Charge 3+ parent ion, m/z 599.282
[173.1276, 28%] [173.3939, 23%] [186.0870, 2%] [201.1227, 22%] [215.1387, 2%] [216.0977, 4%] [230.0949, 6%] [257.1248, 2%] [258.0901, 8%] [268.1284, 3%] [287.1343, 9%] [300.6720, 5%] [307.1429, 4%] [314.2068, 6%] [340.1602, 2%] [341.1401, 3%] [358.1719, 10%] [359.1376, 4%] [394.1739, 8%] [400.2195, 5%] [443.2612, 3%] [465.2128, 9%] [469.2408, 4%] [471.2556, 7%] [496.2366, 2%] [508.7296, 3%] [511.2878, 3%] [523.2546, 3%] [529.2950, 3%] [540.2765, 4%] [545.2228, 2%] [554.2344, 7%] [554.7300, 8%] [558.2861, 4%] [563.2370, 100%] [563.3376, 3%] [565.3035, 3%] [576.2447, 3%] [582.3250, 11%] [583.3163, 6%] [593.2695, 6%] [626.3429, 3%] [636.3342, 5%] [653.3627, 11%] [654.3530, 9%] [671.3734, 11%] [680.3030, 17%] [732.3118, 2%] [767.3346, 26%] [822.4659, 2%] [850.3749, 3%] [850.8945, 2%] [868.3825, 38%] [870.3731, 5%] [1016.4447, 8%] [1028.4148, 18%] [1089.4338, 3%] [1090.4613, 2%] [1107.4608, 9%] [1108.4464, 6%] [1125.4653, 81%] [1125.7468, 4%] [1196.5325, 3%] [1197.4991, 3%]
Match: TVITNAAPC[Carbamidomethyl]TSSQASC[Carbamidomethyl]K, probability 99%
Molecular formula: C71H122N22O28S2
Calculated mass: 1794.8240 Da
Intensity explained: 78%
Bonds covered: 12 of 16
Protein: Periplasmic oligopeptide-binding protein (oppA, A0A0D8FXN5)
Protein positions: 503-519
Cleavage: one end was not made by the enzyme
Stretches of unproven order: T1-V2, T4-N5, C16-K17
Assigned peaks: 307.14 is y2, 394.17 is y3, 465.21 is y4, 593.27 is y5, 680.30 is y6, 767.33 is y7, 868.38 is y8, 1028.41 is y9, 1125.47 is y10, 563.24 is y10++, 201.12 is b2, 314.21 is b3, 529.30 is b5, 671.37 is b7, 576.24 is y5-NH3, 850.37 is y8-H2O, 1107.46 is y10-H2O, 1108.45 is y10-NH3, 554.23 is y10-H2O++, 511.29 is b5-H2O, 582.33 is b6-H2O, 653.36 is b7-H2O, 173.13 is a2, 186.09 is int(NA), 215.14 is int(IT), 216.10 is int(TN), 230.09 is int(PC[Carbamidomethyl]-CO), 257.12 is int(NAA), 258.09 is int(PC[Carbamidomethyl]), 287.13 is int(TNA), 358.17 is int(TNAA), 359.14 is int(PC[Carbamidomethyl]T), 400.22 is int(ITNA)

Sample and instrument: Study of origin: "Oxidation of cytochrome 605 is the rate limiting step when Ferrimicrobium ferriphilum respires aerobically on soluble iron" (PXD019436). Taxonomy: Ferrimicrobium acidiphilum DSM 19497. Sample details: run type: fraction series; strain: DSM 19497; material: cells; fraction: basic reverse phase fraction 01. Protease for the digest: trypsin. Spectra were acquired by HCD fragmentation; the instrument was Orbitrap Fusion.